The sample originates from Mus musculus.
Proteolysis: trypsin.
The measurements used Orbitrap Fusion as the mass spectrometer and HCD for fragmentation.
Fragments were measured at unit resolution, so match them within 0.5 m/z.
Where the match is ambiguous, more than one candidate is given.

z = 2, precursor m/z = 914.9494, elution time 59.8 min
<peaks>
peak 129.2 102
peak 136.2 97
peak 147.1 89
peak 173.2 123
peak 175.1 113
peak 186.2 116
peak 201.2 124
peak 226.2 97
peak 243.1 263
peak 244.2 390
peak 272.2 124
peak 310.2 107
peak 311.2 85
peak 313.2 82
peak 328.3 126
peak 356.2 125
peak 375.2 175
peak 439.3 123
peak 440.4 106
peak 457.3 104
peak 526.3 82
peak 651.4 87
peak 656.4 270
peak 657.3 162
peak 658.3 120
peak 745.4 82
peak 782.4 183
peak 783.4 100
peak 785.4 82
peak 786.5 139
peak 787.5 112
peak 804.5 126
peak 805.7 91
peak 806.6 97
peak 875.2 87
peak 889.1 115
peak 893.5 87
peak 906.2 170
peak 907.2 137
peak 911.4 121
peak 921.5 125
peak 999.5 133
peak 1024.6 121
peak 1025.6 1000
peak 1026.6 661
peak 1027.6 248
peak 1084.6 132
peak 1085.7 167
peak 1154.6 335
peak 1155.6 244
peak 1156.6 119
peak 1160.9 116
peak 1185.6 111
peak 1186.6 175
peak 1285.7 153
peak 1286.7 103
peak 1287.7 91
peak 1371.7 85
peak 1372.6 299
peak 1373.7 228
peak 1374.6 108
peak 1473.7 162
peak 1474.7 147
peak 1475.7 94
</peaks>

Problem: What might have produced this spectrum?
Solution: ANGLTSMEPSGQPALMPK
Estimated confidence: 99%

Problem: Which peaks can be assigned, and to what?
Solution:
mz,ion
129.2,y_1-H2O
147.1,y_1
186.2,b_2
226.2,y_2-H2O or b_3-NH3
243.1,b_3
244.2,y_2
328.3,a_4
356.2,b_4
375.2,y_3
439.3,b_5-H2O
457.3,b_5
526.3,b_6-H2O
656.4,y_6
786.5,b_8-H2O
804.5,b_8
906.2,precursor-H2O^2
911.4,y_9-NH3
1025.6,y_10
1026.6,y_10 iso1
1154.6,y_11
1155.6,y_11 iso1
1285.7,y_12
1286.7,y_12 iso1
1372.6,y_13
1373.7,y_13 iso1
1473.7,y_14
1474.7,y_14 iso1

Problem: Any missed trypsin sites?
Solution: None.

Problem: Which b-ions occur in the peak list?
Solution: b2, b3, b4, b5 and b8.